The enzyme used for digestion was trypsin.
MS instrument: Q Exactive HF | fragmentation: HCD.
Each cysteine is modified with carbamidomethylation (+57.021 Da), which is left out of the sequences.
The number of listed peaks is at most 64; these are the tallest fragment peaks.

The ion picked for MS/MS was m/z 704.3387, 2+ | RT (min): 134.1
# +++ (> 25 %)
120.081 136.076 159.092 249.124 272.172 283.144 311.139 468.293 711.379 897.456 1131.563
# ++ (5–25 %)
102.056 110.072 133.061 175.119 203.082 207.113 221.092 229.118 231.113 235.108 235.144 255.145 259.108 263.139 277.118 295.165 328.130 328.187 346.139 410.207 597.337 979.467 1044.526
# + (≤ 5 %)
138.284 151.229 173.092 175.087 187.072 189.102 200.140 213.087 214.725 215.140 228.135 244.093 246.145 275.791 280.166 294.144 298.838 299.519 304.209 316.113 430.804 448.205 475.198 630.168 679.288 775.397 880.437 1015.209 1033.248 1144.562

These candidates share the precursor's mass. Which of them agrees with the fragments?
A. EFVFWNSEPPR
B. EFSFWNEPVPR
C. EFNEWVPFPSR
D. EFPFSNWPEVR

Option B: EFSFWNEPVPR.

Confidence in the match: very high, 99%
Peak identities: 175.12 [y1], 272.17 [y2], 468.29 [y4], 597.34 [y5], 711.38 [y6], 897.46 [y7], 1044.53 [y8], 1131.56 [y9], 277.12 [b2], 255.15 [y2-NH3], 880.44 [y7-NH3], 259.11 [b2-H2O], 346.14 [b3-H2O], 679.29 [b5-H2O], 102.06 [a1], 249.12 [a2], 207.11 [internal FS-CO], 235.11 [internal FS], 244.09 [internal NE], 120.08 [imm(F)], 159.09 [imm(W)]